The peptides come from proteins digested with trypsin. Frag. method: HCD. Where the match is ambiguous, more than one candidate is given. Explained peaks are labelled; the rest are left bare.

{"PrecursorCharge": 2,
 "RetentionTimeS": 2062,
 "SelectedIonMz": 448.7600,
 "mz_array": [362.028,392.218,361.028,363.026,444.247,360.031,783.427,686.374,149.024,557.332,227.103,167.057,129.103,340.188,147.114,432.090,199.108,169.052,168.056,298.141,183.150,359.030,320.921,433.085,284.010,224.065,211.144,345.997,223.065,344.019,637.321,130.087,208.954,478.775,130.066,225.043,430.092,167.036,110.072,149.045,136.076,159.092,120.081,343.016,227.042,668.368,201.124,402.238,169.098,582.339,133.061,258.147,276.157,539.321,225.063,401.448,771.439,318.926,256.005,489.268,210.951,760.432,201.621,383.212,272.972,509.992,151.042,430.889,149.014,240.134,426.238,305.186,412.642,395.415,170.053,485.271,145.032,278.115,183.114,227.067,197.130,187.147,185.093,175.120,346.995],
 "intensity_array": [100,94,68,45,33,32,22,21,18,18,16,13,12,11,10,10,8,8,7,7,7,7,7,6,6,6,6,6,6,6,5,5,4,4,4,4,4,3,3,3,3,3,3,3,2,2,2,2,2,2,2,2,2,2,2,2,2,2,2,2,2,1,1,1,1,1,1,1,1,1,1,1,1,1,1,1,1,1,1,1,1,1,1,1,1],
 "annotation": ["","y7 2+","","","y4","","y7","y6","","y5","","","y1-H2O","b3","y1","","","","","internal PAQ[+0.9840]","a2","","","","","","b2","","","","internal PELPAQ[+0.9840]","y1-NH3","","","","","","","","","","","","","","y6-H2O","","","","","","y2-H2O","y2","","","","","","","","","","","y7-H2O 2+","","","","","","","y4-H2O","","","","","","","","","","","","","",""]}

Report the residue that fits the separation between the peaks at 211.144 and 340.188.
The peaks are 129.044 apart, matching glutamate (E) with residue mass 129.043.

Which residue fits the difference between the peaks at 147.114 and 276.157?
The distance between the peaks is 129.043, which fits the residue mass of glutamine (Q) with deamidation, 129.043.

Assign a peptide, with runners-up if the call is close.
LPELPAQ[+0.9840]K
Confidence: 99%

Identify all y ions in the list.
y1, y2, y4, y5, y6 and y7.

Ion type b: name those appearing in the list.
b2 and b3.